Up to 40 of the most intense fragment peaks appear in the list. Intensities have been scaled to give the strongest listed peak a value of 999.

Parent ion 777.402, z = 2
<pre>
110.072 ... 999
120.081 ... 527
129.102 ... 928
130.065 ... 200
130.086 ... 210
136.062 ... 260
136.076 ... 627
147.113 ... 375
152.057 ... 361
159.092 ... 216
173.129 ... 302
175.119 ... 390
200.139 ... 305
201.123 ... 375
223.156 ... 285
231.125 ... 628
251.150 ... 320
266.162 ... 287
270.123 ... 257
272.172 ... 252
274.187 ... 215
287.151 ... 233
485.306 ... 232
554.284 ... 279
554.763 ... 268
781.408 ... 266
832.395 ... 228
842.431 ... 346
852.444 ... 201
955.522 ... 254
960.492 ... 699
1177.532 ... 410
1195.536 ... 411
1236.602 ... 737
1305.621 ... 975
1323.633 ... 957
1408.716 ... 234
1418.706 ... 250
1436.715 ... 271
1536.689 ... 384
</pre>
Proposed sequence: KHVELSHEFESLV
Match probability: 0.99
Alternatives: none close
Molecular formula: C70H108N18O22
Calculated mass: 1552.7886 Da
Bonds covered: 6 of 12
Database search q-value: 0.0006
Precursor neutral mass: 1552.789 Da
Order not shown by the fragments: K1-H2, V3-E8
Peak annotations:
110.072: imm. H
1305.621: b11-H2O
1323.633: b11
1236.602: b10
960.492: b8
120.081: imm. F
266.162: b2
554.284: b9++
1436.715: b12
1418.706: b12-H2O
1408.716: a12

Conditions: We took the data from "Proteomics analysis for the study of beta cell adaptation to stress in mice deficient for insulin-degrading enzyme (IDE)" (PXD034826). In terms of species, the sample is from Mus musculus. Recorded for this sample: strain: NOD; material: pancreatic islets. Digested with trypsin. Instrument for these spectra: timsTOF. These are deconvoluted peaks, so an ion of higher charge, the precursor included, can appear at its 1+ m/z.